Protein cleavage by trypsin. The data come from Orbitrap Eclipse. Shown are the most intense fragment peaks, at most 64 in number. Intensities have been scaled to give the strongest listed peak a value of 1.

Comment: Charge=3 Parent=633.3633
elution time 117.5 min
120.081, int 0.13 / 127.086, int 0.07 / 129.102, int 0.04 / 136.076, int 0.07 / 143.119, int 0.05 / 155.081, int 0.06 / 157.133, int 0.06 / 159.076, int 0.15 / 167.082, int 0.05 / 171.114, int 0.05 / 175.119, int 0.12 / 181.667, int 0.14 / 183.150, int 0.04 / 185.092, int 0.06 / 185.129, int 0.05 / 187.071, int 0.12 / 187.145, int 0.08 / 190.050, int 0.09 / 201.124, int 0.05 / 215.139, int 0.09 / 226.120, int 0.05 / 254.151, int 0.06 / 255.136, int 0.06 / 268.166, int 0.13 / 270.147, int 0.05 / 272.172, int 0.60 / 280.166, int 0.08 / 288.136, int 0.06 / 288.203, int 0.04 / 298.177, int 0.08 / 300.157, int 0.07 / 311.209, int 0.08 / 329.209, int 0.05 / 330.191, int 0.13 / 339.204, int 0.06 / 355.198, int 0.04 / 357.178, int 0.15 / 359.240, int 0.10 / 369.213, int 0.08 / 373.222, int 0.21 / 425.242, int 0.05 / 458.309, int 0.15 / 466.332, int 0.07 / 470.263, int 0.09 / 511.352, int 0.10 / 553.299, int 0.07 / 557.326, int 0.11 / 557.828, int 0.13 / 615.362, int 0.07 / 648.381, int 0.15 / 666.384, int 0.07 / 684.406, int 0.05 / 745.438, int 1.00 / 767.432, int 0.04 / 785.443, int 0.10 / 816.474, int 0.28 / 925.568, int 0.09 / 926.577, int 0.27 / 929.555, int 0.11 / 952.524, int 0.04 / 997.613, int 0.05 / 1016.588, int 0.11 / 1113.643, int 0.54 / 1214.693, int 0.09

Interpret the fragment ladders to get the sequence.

Since the precursor at m/z 633.3633 has charge 3+, its neutral mass is 1897.068 Da.

For the y series, read from the C-terminus and start from water plus a proton (19.018):
y1 175.119: +156.101 = R
y2 288.203: +113.084 = L/I
y3 359.240: +71.037 = A
y4 458.309: +99.069 = V
y5 648.381: +190.072 = W(+3.99)
y6 745.438: +97.057 = P
y7 816.474: +71.036 = A
y8 929.555: +113.081 = L/I
y9 1016.588: +87.033 = S
y10 1113.643: +97.055 = P
y11 1214.693: +101.050 = T
The gap from the last y ion to the whole peptide (MH+) is 683.38, which corresponds to an unread stretch

We read the b series from the N-terminus, starting from a proton (1.007):
b ion 187.071: +186.064 = maybe W, or A + D, or E + G; order not shown
b ion 300.157: +113.086 = L/I
b ion 357.178: +57.021 = G
b ion 470.263: +113.085 = L/I
b ion 785.443: +315.180 = an unread stretch

b 470.263 plus y 1214.693 differs from the neutral mass plus two protons by 214.13 = maybe L/I + T; order not shown

That gives <gap 186.064>LGL<gap 214.13>TPSLAPW(kyn)VALR; these steps do not settle the rest. Mass does not tell L from I, so L stands for either.

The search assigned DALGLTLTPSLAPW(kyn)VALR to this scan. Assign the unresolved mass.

186.064: DA, 186.064 by calculation
214.13: TL, 214.132 by calculation
Total: 1897.067 Da calculated, 1897.068 Da from the precursor.

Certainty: 0.90
Explained peaks: 143.12 (int. LG-CO) | 157.13 (int. AL-CO) | 159.08 (a2) | 167.08 (int. PS-H2O) | 171.11 (int. LG) | 175.12 (y1) | 185.09 (int. PS) | 185.13 (int. AL) | 187.07 (b2) | 187.15 (int. LT-CO) | 201.12 (int. SL) | 215.14 (int. LT) | 280.17 (int. PSL-H2O) | 288.14 (int. PW(kyn)) | 288.20 (y2) | 298.18 (int. PSL) | 300.16 (b3) | 357.18 (b4) | 359.24 (y3) | 369.21 (int. PSLA) | 373.22 (y6++) | 458.31 (y4) | 470.26 (b5) | 553.30 (b6-H2O) | 557.33 (y10++) | 557.83 (y10++ isotope) | 648.38 (y5) | 666.38 (b7-H2O) | 745.44 (y6) | 767.43 (b8-H2O) | 785.44 (b8) | 816.47 (y7) | 929.56 (y8) | 1016.59 (y9) | 1113.64 (y10) | 1214.69 (y11)